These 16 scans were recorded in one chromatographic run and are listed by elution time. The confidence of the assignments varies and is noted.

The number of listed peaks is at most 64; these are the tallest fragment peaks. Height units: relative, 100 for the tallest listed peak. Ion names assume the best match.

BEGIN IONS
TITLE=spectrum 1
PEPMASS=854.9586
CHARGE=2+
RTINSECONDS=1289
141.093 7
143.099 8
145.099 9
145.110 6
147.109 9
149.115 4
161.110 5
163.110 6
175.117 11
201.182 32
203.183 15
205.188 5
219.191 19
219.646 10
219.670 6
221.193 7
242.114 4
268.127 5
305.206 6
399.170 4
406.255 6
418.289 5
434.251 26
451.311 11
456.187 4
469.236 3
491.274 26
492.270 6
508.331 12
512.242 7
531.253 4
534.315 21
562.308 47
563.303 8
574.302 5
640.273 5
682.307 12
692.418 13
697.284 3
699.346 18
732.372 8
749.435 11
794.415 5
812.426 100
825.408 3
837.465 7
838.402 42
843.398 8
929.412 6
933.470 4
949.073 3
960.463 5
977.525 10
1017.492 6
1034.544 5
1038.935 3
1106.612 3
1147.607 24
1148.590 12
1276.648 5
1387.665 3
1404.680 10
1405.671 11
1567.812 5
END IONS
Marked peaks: y1 at 451.31, y2 at 508.33, y4 at 692.42, y5 at 749.44, y7 at 977.53, y8 at 1034.54, y9 at 1147.61, y9 2+ at 574.30, b1 at 434.25, b2 at 491.27, b3 at 562.31, b5 at 732.37, b7 at 960.46, b8 at 1017.49, a1 at 406.26, a3 at 534.32, P[Oxidation]GP internal at 268.13, P[Oxidation]GPMG internal at 456.19, whole tag at 305.21
Proposed peptide: [iTRAQ8plex]-EGAP[Oxidation]GPMGP[Oxidation]AGK[iTRAQ8plex], 75%; alternatively something else, 25%

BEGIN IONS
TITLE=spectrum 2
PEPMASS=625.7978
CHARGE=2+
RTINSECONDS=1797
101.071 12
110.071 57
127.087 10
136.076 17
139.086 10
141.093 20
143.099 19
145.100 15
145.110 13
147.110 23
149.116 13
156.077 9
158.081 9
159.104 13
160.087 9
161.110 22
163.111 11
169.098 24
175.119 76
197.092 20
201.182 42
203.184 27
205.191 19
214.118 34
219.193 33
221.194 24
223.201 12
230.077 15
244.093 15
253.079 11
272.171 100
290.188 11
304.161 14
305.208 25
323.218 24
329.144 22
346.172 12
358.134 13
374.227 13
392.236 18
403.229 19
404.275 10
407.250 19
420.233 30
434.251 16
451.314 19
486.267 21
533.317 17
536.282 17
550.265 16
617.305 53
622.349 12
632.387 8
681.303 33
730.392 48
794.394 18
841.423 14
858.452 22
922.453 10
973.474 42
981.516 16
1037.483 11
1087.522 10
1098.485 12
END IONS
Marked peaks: y1 at 175.12, y2 at 304.16, y3 at 403.23, y4 at 550.27, y5 at 681.30, y6 at 794.39, y7 at 922.45, y8 at 1037.48, b2 at 214.12, b3 at 329.14, y4-CH4SO at 486.27, y5-CH4SO at 617.31, y6-CH4SO at 730.39, y7-CH4SO at 858.45, y8-CH4SO at 973.47, y9-CH4SO at 1087.52, b2-NH3 at 197.09, immonium Q at 101.07
Proposed peptide: VNDQLMM[Oxidation]VER, 95%; alternatively VNDQLM[Oxidation]MVER, 5%
These differ only in where the modification sits.
Molecular formula: C50H87N15O18S2
Calculated monoisotopic mass: 1249.5795 Da

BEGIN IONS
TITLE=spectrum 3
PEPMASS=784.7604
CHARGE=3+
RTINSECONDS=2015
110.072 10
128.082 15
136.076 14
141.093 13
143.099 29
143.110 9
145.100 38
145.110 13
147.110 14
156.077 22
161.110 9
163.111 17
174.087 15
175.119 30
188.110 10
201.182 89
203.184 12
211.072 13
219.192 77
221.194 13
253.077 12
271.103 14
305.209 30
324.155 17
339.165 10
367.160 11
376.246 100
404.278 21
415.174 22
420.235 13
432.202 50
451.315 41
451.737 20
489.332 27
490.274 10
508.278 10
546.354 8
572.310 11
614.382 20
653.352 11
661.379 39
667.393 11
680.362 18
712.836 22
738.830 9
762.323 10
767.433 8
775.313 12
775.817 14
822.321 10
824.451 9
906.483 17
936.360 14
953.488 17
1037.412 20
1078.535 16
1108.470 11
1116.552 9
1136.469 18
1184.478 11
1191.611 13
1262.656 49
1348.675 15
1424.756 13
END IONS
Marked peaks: y1 at 451.32, y3 at 667.39, b1 at 376.25, b5 2+ at 451.74, b6 2+ at 508.28, b7 2+ at 572.31, immonium H at 110.07, whole tag at 305.21
Proposed peptide: [iTRAQ8plex]-AHIM[Oxidation]EIQLN[Deamidated]GGTVSEK[iTRAQ8plex], 45%; alternatively something else, 55%

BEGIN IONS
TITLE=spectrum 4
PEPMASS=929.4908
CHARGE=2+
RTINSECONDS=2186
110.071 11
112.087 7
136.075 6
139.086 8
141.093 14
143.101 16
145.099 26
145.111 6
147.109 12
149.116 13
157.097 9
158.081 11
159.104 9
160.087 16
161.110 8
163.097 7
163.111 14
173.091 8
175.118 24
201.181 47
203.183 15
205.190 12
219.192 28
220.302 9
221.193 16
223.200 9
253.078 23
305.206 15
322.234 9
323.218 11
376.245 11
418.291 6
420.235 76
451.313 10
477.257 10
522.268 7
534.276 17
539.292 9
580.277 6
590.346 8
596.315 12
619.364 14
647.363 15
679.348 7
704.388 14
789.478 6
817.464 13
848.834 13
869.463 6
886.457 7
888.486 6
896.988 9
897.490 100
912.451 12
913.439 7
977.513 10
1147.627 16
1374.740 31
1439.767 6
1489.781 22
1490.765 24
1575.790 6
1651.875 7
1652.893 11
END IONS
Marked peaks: y1 at 175.12, y5 at 539.29, y6 at 596.32, y9 at 913.44, b1 at 420.24, b2 at 477.26, b3 at 534.28, b4 at 647.36, b5 at 704.39, b6 at 817.46, y5-NH3 at 522.27, y7-CH4SO at 679.35, y10-CH4SO at 977.51, y15-CH4SO at 1374.74, a4 at 619.36, precursor-CH4SO 2+ at 897.49, immonium R-NH3 at 112.09
Proposed peptide: [iTRAQ8plex]-DGGIGIQGIM[Oxidation]GPP[Oxidation]GPR, 65%; alternatively something else, 35%

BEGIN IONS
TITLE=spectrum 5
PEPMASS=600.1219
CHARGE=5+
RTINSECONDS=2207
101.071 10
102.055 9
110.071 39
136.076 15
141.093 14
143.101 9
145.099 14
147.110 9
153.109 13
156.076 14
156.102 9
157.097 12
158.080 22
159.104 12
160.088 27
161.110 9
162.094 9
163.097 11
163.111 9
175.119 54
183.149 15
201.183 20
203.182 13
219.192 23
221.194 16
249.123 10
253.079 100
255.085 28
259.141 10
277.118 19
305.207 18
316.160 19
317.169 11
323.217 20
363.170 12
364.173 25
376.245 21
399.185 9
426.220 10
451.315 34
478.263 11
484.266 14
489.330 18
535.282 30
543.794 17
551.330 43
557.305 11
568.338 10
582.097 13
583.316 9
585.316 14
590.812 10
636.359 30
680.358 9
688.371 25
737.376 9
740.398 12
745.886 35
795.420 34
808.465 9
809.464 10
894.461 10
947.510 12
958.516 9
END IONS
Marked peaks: y1 at 175.12, y3 at 426.22, y5 at 636.36, y8 at 958.52, y11 2+ at 688.37, y12 2+ at 745.89, y13 2+ at 795.42, b1 at 376.25, b2 at 489.33, b6 2+ at 478.26, b7 2+ at 535.28, b15 3+ at 680.36, y12-NH3 2+ at 737.38, immonium Q at 101.07, immonium H at 110.07
Proposed peptide: [iTRAQ8plex]-ALVDDHNQPIVN[Deamidated]NFRPPQPLNHR, 90%
Molecular formula: C125[13C]7H206N41[15N]O38
Calculated monoisotopic mass: 2995.5683 Da

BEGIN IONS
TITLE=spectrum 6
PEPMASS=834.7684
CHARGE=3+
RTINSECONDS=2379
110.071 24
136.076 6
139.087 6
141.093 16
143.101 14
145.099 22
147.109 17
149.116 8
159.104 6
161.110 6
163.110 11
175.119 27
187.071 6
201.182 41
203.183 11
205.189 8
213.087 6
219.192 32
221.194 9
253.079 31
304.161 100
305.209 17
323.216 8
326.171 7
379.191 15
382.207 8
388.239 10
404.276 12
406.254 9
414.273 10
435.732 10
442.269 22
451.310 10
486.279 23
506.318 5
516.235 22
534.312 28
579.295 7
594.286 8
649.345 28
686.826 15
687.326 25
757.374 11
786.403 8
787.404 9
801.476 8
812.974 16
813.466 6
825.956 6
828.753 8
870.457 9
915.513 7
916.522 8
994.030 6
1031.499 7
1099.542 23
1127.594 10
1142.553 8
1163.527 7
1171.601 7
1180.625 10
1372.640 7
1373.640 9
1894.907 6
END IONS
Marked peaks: y1 at 175.12, y2 at 304.16, y4 at 516.24, y7 at 1180.63, b1 at 442.27, b4 at 757.37, b4 2+ at 379.19, b5 at 870.46, b5 2+ at 435.73, b12 2+ at 994.03, b8-H2O 2+ at 579.30, a1 at 414.27, precursor-H2O 3+ at 828.75, immonium H at 110.07, whole tag at 305.21
Proposed peptide: [iTRAQ8plex]-HGEEIFGTFTMK[iTRAQ8plex]PN[Deamidated]ER, 85%; alternatively something else, 15%
Molecular formula: C97[13C]14H172N28[15N]2O33S
Calculated monoisotopic mass: 2501.2834 Da

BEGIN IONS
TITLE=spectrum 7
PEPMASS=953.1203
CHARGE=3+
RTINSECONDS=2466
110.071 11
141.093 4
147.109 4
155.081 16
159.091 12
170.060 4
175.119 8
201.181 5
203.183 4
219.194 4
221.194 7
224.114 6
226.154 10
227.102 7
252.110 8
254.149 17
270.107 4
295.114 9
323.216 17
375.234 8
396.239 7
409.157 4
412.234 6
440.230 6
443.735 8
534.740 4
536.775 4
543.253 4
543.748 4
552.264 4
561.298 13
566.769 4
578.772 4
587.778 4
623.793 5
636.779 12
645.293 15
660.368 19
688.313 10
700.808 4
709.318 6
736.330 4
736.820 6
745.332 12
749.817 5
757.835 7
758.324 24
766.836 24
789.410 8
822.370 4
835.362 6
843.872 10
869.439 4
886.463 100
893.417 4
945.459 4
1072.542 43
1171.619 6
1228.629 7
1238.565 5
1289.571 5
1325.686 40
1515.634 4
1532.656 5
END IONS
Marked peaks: y1 at 175.12, y3 at 375.23, y5 at 561.30, y6 at 660.37, y7 at 789.41, y8 at 886.46, y8 2+ at 443.74, y9 at 1072.54, y9 2+ at 536.78, y10 at 1171.62, y11 at 1228.63, y12 at 1325.69, b9 at 1289.57, b11 at 1532.66, y8-NH3 at 869.44, b11-NH3 at 1515.63, PG internal at 155.08, PE internal at 227.10, PGV internal at 254.15, DPG internal at 270.11, PGVW internal at 440.23, immonium W at 159.09
Proposed peptide: [iTRAQ8plex]-N[Deamidated]YNTM[Oxidation]GTADQDPGVWPEVGEISR, 50%; alternatively [iTRAQ8plex]-NYN[Deamidated]TM[Oxidation]GTADQDPGVWPEVGEISR, 40%
These differ only in where the modification sits.

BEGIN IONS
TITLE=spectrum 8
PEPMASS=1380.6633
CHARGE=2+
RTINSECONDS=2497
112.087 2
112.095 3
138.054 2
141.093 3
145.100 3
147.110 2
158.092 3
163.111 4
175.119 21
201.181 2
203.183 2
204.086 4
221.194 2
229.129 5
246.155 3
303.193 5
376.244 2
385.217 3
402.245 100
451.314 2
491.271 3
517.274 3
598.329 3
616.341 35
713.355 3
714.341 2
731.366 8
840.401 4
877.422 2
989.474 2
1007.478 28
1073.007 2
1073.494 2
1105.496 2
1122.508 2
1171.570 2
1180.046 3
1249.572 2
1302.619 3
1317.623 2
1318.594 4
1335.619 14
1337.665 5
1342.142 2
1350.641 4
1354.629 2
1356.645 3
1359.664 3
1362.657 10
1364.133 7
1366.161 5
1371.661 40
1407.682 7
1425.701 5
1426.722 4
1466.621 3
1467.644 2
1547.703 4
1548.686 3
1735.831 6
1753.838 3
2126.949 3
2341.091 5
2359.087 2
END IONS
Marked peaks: y1 at 175.12, y2 at 246.16, y4 at 402.25, y5 at 517.27, y6 at 616.34, y7 at 731.37, y9 at 1007.48, y10 at 1122.51, y12 at 1335.62, y14 at 1547.70, b10 at 1425.70, b13 at 1753.84, b13 2+ at 877.42, b16 2+ at 1073.01, b18 at 2359.09, b18 2+ at 1180.05, y1-NH3 at 158.09, y2-NH3 at 229.13, y4-NH3 at 385.22, y6-H2O at 598.33, y7-H2O at 713.36, y7-NH3 at 714.34, y9-H2O at 989.47, y10-NH3 at 1105.50, y12-H2O at 1317.62, y12-NH3 at 1318.59, b10-H2O at 1407.68, b13-H2O at 1735.83, b16-H2O at 2126.95, b18-H2O at 2341.09, b20-NH3 2+ at 1249.57, precursor-H2O 2+ at 1371.66, immonium R-NH3 at 112.09
Proposed peptide: [iTRAQ8plex]-YGGQFP[Oxidation]SRPDNVDFEDVDGVAR, 35%; alternatively something else, 65%

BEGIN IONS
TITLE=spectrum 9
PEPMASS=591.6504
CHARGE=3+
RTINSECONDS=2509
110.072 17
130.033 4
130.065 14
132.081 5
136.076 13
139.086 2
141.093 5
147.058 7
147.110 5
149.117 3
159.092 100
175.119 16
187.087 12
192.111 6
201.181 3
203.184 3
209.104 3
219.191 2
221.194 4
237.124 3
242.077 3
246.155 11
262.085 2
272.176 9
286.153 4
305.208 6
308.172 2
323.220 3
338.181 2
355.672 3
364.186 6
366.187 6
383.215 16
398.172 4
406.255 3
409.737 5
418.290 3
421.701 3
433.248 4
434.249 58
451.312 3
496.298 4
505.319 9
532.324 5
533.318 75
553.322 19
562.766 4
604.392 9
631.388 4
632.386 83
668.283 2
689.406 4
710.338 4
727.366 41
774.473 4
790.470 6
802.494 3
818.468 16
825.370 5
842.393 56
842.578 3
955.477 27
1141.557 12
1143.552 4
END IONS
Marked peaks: y1 at 175.12, y2 at 246.16, y3 at 383.22, y3 2+ at 192.11, y4 at 496.30, y5 at 553.32, y6 at 727.37, y6 2+ at 364.19, y7 at 842.39, y7 2+ at 421.70, y8 at 955.48, y9 at 1141.56, b2 at 533.32, b3 at 632.39, b4 at 818.47, y3-NH3 at 366.19, y6-NH3 at 710.34, y6-NH3 2+ at 355.67, y7-NH3 at 825.37, y9-NH3 2+ at 562.77, a3 at 604.39, HA internal at 209.10, VW internal at 286.15, GIH internal at 308.17, immonium H at 110.07, immonium W at 159.09
Proposed peptide: [iTRAQ8plex]-EVVWIDC[Propionamide]GIHAR, 90%
Molecular formula: C72[13C]7H125N22[15N]O21S
Calculated monoisotopic mass: 1771.9346 Da

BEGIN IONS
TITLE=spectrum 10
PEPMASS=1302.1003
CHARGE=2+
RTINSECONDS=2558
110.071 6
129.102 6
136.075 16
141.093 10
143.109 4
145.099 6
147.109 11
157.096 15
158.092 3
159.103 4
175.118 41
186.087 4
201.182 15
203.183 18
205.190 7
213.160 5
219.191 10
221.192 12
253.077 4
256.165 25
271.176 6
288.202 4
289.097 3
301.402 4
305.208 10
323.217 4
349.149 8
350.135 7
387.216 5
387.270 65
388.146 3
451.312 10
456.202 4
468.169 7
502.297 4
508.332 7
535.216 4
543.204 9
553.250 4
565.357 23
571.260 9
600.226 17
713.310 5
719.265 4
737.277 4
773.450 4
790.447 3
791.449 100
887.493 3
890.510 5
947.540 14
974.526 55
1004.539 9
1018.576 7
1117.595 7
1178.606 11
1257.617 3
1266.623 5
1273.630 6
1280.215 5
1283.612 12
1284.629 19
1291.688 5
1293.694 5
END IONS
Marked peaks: y1 at 451.31, y2 at 508.33, y3 at 565.36, y5 at 791.45, y6 at 890.51, y7 at 947.54, y8 at 1018.58, y9 at 1178.61, y10 at 1291.69, b3 at 350.14, b5 at 535.22, b7 at 737.28, y5-H2O at 773.45, b7-H2O at 719.27, C[Carbamidomethyl]AG internal at 289.10, YGQ internal at 349.15, GQSD internal at 388.15, immonium Y at 136.08, whole tag at 305.21
Proposed peptide: DAYGQSDIEDSMIC[Carbamidomethyl]AGVPEGGK[iTRAQ8plex], 99%
Molecular formula: C101[13C]7H171N28[15N]O41S2
Calculated monoisotopic mass: 2602.1834 Da

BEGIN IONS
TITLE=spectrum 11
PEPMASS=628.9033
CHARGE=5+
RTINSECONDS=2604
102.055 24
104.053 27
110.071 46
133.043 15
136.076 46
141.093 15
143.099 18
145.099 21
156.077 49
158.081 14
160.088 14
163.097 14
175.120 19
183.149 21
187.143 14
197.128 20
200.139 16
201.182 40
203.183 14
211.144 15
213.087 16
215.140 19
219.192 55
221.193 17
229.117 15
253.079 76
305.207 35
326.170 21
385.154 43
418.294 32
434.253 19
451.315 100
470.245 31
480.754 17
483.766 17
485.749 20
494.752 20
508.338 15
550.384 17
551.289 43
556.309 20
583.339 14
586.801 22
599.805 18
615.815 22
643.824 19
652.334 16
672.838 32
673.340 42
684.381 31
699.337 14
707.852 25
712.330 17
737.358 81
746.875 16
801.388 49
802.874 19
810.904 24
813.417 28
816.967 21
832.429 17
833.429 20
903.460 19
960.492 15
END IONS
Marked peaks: y1 at 175.12, y4 at 470.25, y5 at 583.34, y6 at 684.38, y7 at 813.42, y8 at 960.49, y8 2+ at 480.75, y12 2+ at 712.33, b6 2+ at 494.75, b7 2+ at 551.29, b8 2+ at 615.82, b9 2+ at 672.84, b10 2+ at 737.36, b11 2+ at 802.87, b5-H2O at 833.43, b6-H2O 2+ at 485.75, immonium E at 102.06, immonium M at 104.05, immonium H at 110.07, b9 2+ isotope at 673.34
Proposed peptide: [iTRAQ8plex]-KSTDDHLENEMIFDSNFETLSHAR, 55%; alternatively K[iTRAQ8plex]STDDHLENEMIFDSNFETLSHAR, 40%
These differ only in where the modification sits.

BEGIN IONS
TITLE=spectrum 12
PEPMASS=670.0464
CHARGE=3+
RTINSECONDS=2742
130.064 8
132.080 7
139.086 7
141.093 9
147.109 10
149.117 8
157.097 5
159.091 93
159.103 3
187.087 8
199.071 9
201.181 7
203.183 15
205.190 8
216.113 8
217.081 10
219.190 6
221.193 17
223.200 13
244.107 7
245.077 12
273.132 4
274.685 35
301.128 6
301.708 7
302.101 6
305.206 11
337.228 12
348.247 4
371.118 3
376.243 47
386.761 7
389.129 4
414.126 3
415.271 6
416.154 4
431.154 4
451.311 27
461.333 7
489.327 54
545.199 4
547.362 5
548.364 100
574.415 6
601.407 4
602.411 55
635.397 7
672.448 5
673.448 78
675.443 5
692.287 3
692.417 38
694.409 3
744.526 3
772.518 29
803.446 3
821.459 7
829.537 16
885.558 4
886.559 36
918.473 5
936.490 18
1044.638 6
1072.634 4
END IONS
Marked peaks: y1 at 451.31, y2 at 548.36, y2 2+ at 274.69, y3 at 635.40, y4 at 692.42, y5 at 821.46, y6 at 936.49, b1 at 376.24, b2 at 489.33, b3 at 602.41, b4 at 673.45, b5 at 772.52, b6 at 829.54, b7 at 886.56, b8 at 1072.63, y5-H2O at 803.45, y6-H2O at 918.47, a1 at 348.25, a2 at 461.33, a3 at 574.42, a5 at 744.53, a8 at 1044.64, VG internal at 157.10, GW-CO internal at 216.11, N[Deamidated]E-CO internal at 217.08, GW internal at 244.11, N[Deamidated]E internal at 245.08, GGW internal at 301.13, N[Deamidated]EGS internal at 389.13, GGWN[Deamidated] internal at 416.15, WN[Deamidated]E internal at 431.15, immonium W at 159.09
Proposed peptide: [iTRAQ8plex]-AILAVGGWN[Deamidated]EGSPK[iTRAQ8plex], 98%
Molecular formula: C77[13C]14H146N22[15N]2O26
Calculated monoisotopic mass: 2007.1251 Da

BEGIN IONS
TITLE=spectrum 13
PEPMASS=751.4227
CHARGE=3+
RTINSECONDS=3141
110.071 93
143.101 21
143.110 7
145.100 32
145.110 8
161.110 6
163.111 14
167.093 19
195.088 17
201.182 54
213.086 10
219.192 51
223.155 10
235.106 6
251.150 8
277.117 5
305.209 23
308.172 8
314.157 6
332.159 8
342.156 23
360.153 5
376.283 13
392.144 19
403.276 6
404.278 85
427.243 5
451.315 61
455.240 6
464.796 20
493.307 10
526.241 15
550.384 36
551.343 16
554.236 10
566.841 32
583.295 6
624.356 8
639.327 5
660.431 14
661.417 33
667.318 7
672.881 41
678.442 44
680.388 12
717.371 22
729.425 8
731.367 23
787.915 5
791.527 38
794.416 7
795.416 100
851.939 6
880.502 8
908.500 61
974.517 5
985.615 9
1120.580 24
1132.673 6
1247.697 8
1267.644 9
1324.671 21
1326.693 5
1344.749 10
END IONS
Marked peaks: y1 at 451.32, y2 at 550.38, y3 at 678.44, y4 at 791.53, y5 2+ at 464.80, y6 at 985.62, y6 2+ at 493.31, y7 at 1132.67, y7 2+ at 566.84, y8 at 1247.70, y8 2+ at 624.36, y9 at 1344.75, y9 2+ at 672.88, y10 2+ at 729.43, b1 at 404.28, b2 at 551.34, b3 at 680.39, b4 at 795.42, b5 at 908.50, b7 at 1120.58, b8 at 1267.64, b9 at 1324.67, b10 2+ at 731.37, b11 2+ at 787.92, b12 2+ at 851.94, y3-H2O at 660.43, y3-NH3 at 661.42, a1 at 376.28, a5 at 880.50, GH-CO internal at 167.09, GH internal at 195.09, PN[Deamidated] internal at 213.09, HI-CO internal at 223.16, HI internal at 251.15, FE internal at 277.12, GHI internal at 308.17, FGH internal at 342.16, PN[Deamidated]F internal at 360.15, FED internal at 392.14, FGHI internal at 455.24, PN[Deamidated]FGH internal at 554.24, PN[Deamidated]FGHI internal at 667.32, immonium H at 110.07, whole tag at 305.21
Proposed peptide: [iTRAQ8plex]-VFEDLPN[Deamidated]FGHIQVK[iTRAQ8plex], 99%
Molecular formula: C91[13C]14H162N24[15N]2O28
Calculated monoisotopic mass: 2251.2462 Da

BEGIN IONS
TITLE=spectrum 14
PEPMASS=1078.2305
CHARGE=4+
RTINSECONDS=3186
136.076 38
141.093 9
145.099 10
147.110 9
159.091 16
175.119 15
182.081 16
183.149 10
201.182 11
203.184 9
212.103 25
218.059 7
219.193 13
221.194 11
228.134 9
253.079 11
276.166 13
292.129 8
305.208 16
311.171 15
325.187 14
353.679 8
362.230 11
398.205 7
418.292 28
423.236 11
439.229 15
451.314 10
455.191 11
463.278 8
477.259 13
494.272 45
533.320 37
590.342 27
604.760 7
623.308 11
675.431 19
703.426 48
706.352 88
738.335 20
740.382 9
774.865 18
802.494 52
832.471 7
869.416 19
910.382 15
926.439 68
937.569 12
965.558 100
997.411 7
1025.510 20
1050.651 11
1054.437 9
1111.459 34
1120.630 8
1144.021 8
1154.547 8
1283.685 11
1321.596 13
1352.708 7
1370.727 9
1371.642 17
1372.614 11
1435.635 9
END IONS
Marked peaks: y1 at 175.12, y2 at 276.17, y3 at 423.24, y4 at 494.27, y6 at 706.35, y6 2+ at 353.68, y7 at 869.42, y8 at 926.44, y9 at 1025.51, y10 at 1154.55, b1 at 362.23, b2 at 463.28, b3 at 623.31, b4 at 738.34, b6 at 910.38, b7 at 997.41, b8 at 1054.44, b9 at 1111.46, b11 at 1321.60, b12 at 1435.64, GGP internal at 212.10, SFG internal at 292.13, PLN internal at 325.19, immonium Y at 136.08
Proposed peptide: [iTRAQ8plex]-GTC[Carbamidomethyl]N[Deamidated]GDSGGPLNLN[Deamidated]GM[Oxidation]TYGITSFGSSAGC[Carbamidomethyl]EVGYPDAFTR, 55%; alternatively [iTRAQ8plex]-GTC[Carbamidomethyl]N[Deamidated]GDSGGPLNLNGM[Oxidation]TYGITSFGSSAGC[Carbamidomethyl]EVGYPDAFTR selected as M+1, 45%
Deamidation and a 13C precursor both add about 1 Da.

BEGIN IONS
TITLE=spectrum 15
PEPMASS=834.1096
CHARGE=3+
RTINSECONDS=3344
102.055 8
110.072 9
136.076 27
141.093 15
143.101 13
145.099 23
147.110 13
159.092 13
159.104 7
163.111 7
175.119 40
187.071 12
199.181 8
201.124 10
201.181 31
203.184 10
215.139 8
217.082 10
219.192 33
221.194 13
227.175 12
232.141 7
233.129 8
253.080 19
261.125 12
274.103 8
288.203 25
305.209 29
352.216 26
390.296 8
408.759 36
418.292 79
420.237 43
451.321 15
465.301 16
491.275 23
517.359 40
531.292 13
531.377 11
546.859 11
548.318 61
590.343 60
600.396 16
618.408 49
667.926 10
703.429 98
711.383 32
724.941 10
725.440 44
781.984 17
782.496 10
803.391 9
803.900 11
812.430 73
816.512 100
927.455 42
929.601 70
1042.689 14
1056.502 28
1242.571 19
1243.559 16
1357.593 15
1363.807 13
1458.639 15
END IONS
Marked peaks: y1 at 175.12, y2 at 288.20, y4 at 548.32, y5 at 711.38, y6 at 812.43, y7 at 927.46, y8 at 1056.50, y10 at 1242.57, y11 at 1357.59, y12 at 1458.64, b1 at 420.24, b2 at 491.28, b3 at 590.34, b4 at 703.43, b5 at 816.51, b6 at 929.60, b7 at 1042.69, y4-NH3 at 531.29, GE internal at 187.07, IL-CO internal at 199.18, IT internal at 215.14, TD internal at 217.08, IL internal at 227.18, YP-CO internal at 233.13, YP internal at 261.13, TDG internal at 274.10, immonium E at 102.06, immonium Y at 136.08
Proposed peptide: [iTRAQ8plex]-N[Deamidated]AVILLITDGEEN[Deamidated]TYPYIR, 99%
Molecular formula: C106[13C]7H178N25[15N]O37
Calculated monoisotopic mass: 2499.3051 Da

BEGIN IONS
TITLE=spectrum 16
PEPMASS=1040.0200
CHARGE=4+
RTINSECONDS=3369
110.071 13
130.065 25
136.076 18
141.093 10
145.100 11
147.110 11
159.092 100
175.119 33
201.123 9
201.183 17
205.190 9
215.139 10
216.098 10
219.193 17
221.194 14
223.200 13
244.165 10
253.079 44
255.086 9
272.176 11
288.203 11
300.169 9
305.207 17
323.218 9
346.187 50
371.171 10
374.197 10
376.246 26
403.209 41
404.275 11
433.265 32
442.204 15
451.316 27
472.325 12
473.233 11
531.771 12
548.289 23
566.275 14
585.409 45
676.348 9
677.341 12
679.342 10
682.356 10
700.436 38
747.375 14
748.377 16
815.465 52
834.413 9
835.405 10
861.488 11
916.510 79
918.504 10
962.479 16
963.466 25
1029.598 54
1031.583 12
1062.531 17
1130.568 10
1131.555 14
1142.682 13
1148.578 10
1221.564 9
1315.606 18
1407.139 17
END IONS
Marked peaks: y1 at 175.12, y2 at 288.20, y4 at 472.33, y5 at 585.41, y6 at 700.44, y7 at 815.47, y8 at 916.51, y9 at 1029.60, y10 at 1142.68, b1 at 433.27, b2 at 548.29, b3 at 677.34, b4 at 748.38, b5 at 835.41, b6 at 963.47, b7 at 1062.53, b19 2+ at 1221.56, b8-H2O at 1131.56, SI internal at 201.12, IT internal at 215.14, SQ internal at 216.10, WL-CO internal at 272.18, WL internal at 300.17, immonium H at 110.07, immonium W at 159.09
Proposed peptide: [iTRAQ8plex]-QN[Deamidated]EASQVSITSTDFFTHENWNSWLLTN[Deamidated]DIALIR, 95%
Molecular formula: C178[13C]7H278N47[15N]O61
Calculated monoisotopic mass: 4156.0332 Da

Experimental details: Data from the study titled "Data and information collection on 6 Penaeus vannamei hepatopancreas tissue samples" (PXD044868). Taxonomy: Penaeus vannamei. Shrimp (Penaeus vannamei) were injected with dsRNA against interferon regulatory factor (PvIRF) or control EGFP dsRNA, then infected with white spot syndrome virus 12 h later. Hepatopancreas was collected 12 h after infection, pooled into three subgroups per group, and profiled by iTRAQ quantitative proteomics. Recorded for this sample: material: hepatopancreas; treatment: white spot syndrome virus infection; time: 12 h post infection. For digestion, trypsin was used. These spectra were measured on Q Exactive HF.